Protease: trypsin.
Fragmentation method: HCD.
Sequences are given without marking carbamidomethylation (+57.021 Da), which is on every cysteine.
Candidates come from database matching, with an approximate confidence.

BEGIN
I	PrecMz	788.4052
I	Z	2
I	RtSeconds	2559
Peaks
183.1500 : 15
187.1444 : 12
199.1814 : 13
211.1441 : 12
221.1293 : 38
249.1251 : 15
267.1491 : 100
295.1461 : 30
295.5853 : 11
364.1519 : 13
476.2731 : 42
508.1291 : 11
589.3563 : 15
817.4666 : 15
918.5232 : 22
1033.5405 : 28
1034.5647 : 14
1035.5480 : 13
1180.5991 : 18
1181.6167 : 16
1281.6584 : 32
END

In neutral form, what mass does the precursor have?
1574.796 Da. Working: subtract the proton mass 1.00728 from the m/z, then multiply by 2.

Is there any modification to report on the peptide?
No modifications to list.

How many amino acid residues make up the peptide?
Length: 13 residues.

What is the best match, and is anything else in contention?
FFTFDTDLLSIEK
Assignment confidence: 99%
Other possibilities: none close

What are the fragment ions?
267.1491 (a2); 476.2731 (y4); 221.1293 (int. FT-CO); 1281.6584 (y11); 295.1461 (b2); 1033.5405 (y9); 918.5232 (y8); 1180.5991 (y10); 249.1251 (int. FT); 817.4666 (y7); 589.3563 (y5); 364.1519 (int. TFD)

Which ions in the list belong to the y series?
y4, y5, y7, y8, y9, y10 and y11.

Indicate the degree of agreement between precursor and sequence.
The computed m/z is 788.4007; the error is therefore +5.7 ppm.

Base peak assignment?
The identity of the m/z 267.1491 peak is a2: the first 2 residues (FF), charge 1+, minus CO.